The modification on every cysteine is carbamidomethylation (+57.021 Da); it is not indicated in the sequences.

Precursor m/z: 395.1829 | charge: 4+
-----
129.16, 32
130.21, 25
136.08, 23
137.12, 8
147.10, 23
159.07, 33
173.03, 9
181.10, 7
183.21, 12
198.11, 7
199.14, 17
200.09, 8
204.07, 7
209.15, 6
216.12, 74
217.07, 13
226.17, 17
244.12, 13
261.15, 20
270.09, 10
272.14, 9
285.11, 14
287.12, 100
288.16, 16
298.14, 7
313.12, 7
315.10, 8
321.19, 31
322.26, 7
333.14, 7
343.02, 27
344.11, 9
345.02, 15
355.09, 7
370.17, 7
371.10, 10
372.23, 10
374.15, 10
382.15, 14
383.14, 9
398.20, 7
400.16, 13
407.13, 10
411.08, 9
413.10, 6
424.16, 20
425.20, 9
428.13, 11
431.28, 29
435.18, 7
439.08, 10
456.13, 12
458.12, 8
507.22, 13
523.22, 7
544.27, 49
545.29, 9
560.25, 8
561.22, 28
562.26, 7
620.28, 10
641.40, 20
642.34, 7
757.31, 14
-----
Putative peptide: GSFYTCQAAANIM(+15.99)K
Posterior probability: 90%
Runners-up: n/a
PTMs: oxidation on M13
Calculated mass: 1576.7014 Da
Matched intensity: 10%
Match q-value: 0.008
From protein: Short-chain dehydrogenase/reductase SDR (Tery_3927, Q10XR6)
Protein positions: 112-125
Organism: Trichodesmium erythraeum
Observed mass: 1576.702 Da
Fragment assignments:
  129.16 y1-H2O
  136.08 imm. Y
  147.10 y1
  204.07 y3^2
  407.13 y3
  458.12 b8^2

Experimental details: Sampled organism(s): Trichodesmium erythraeum IMS101. Sample details: strain: IMS101. Digested with trypsin. Instrument = Orbitrap Fusion. Low-resolution MS/MS; allow 0.5 m/z on fragment masses.